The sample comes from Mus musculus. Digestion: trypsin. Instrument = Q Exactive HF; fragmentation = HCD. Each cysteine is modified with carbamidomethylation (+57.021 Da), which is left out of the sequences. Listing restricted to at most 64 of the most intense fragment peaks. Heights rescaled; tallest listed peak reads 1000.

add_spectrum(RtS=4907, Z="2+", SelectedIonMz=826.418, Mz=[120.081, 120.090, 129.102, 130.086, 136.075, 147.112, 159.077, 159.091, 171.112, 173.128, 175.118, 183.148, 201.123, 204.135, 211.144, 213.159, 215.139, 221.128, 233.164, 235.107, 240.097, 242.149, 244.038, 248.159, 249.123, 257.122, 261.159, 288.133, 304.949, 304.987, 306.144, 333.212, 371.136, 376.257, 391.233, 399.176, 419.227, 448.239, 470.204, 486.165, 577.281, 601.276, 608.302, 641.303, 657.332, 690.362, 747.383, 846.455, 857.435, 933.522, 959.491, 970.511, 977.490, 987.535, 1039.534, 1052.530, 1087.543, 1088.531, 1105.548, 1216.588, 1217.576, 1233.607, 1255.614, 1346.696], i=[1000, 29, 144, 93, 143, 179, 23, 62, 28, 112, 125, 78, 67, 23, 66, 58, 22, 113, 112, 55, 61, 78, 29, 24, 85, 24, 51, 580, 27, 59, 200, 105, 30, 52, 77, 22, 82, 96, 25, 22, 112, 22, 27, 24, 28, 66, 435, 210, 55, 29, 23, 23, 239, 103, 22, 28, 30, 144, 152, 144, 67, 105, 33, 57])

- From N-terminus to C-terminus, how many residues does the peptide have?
  15 residues long.

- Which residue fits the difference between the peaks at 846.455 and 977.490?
  It works out to 131.035, which fits methionine (M) (residue mass 131.040).

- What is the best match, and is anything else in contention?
  GTFLQQMVGLEDSVK, confident, 99%

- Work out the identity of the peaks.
  120.081 (imm F), 129.102 (y(1)-H2O), 130.086 (y(1)-NH3), 147.112 (y(1)), 159.077 (b(2)), 171.112 (internal GL), 221.128 (internal TF-CO), 233.164 (internal FL-CO), 242.149 (internal LQ), 249.123 (internal TF), 257.122 (internal QQ), 261.159 (internal FL), 288.133 (b(3)-H2O), 306.144 (b(3)), 333.212 (y(3)), 391.233 (a(4)), 419.227 (b(4)), 448.239 (y(4)), 577.281 (y(5)), 608.302 (y(11)-H2O(2+)), 657.332 (b(6)-H2O), 690.362 (y(6)), 747.383 (y(7)), 846.455 (y(8)), 959.491 (y(9)-H2O), 977.490 (y(9)), 1087.543 (y(10)-H2O), 1088.531 (y(10)-NH3), 1105.548 (y(10)), 1216.588 (y(11)-NH3), 1233.607 (y(11)), 1346.696 (y(12))

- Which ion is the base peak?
  The peak at m/z 120.081 comes from imm F, that is, the immonium ion of phenylalanine.

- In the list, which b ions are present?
  b2, b3 and b4.